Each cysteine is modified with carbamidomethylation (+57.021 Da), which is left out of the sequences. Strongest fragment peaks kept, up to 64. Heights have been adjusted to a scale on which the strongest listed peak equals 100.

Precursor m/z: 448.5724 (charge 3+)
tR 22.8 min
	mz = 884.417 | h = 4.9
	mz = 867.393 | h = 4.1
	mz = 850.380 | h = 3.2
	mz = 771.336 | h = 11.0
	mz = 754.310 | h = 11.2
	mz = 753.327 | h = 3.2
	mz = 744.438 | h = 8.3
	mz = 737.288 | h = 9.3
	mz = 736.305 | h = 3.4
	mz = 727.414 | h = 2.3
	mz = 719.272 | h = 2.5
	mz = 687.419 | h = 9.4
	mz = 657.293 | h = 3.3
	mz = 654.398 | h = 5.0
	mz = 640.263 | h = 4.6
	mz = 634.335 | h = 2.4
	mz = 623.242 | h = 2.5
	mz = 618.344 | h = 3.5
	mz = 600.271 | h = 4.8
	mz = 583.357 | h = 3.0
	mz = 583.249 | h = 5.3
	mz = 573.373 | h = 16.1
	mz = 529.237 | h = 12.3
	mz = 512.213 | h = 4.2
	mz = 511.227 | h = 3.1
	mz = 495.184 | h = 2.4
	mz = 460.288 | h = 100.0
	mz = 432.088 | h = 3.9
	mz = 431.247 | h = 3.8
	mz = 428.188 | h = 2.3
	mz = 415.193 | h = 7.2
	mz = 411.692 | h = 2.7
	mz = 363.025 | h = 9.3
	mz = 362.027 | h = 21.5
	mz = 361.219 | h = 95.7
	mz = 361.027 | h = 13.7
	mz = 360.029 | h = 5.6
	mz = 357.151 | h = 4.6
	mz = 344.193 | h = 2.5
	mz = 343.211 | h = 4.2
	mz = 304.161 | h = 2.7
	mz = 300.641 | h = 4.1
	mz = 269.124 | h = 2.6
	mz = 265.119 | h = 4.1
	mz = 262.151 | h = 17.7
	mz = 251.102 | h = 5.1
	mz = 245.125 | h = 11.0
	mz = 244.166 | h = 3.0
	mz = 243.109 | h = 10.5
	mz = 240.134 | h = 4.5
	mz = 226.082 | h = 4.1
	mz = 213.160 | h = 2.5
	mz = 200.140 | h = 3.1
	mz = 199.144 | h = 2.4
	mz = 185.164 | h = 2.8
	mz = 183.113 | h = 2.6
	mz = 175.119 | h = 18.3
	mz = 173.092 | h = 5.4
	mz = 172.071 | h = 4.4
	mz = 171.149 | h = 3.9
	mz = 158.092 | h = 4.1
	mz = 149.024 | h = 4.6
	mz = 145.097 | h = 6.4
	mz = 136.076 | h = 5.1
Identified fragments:
145.097: a2
158.092: y1-NH3
171.149: int(VV-CO)
172.071: int(GN)
173.092: b2
175.119: y1
185.164: int(IV-CO)
199.144: int(VV)
213.160: int(IV)
243.109: int(NQ)
245.125: y2-NH3
262.151: y2
269.124: b3-H2O
343.211: y3-H2O
344.193: y3-NH3
357.151: int(NQN)
361.219: y3
415.193: b4
428.188: int(NQNA)
460.288: y4
511.227: b5-H2O
512.213: b5-NH3
529.237: b5
573.373: y5
583.249: b6-NH3
600.271: b6
640.263: b7-NH3
657.293: b7
687.419: y6
727.414: y7-NH3
744.438: y7
753.327: b8-H2O
754.310: b8-NH3
771.336: b8
867.393: b9-NH3
884.417: b9
Likeliest peptide: ATNQNAGNIVVSR
Est. probability: 99%
Also possible: none close
Share of listed intensity explained: 75%
Protein: Noelin (OLFM1, Q99784)
Position in protein: 369-381
Observed mass: 1342.695 Da

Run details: The sample derives from Homo sapiens. The peptide ions were fragmented by HCD.